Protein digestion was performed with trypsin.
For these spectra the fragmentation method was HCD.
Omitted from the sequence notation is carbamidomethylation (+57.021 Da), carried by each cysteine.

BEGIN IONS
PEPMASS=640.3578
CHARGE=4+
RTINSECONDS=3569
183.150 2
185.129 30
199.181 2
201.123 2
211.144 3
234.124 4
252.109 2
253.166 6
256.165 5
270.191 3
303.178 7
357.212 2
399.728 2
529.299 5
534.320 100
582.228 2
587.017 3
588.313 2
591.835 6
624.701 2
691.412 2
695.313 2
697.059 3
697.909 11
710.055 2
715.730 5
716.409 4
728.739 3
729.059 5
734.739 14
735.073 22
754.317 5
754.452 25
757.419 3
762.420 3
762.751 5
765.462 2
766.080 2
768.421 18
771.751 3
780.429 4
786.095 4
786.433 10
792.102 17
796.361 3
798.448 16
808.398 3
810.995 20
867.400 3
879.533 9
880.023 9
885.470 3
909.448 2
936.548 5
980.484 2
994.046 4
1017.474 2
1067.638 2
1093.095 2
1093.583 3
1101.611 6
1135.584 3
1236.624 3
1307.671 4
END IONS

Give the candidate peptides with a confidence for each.
ALATGGTDNHLLLVDLRPIGVEGAR - 99%

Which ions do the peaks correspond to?
303.178 (y3 +GAR), 588.313 (y6 +GVE), 798.448 (y8 +PI), 399.728 (y8^2), 1067.638 (y10 +LR), 534.320 (y10^2), 591.835 (y11^2 +D), 697.909 (y13^2 +LV), 754.452 (y14^2 +L), 810.995 (y15^2 +L), 879.533 (y16^2 +H), 936.548 (y17^2 +N), 624.701 (y17^3), 994.046 (y18^2 +D), 715.730 (y20^3 +GT), 1101.611 (y21^2 +G), 734.739 (y21^3), 768.421 (y22^3 +T), 792.102 (y23^3 +A), 185.129 (b2 +AL), 256.165 (b3 +A), 357.212 (b4 +T), 771.751 (b23^3), 780.429 (y8-H2O), 1093.095 (y21-NH3^2), 183.150 (internal PI-CO), 211.144 (internal PI), 252.109 (internal NH), 270.191 (internal LR), 735.073 (y21^3 13C)

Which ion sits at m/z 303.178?
m/z 303.178 represents y3, namely the last 3 residues (GAR), charge 1+.

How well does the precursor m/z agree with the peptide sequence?
The calculated m/z is 640.3567, so the error is +1.7 ppm.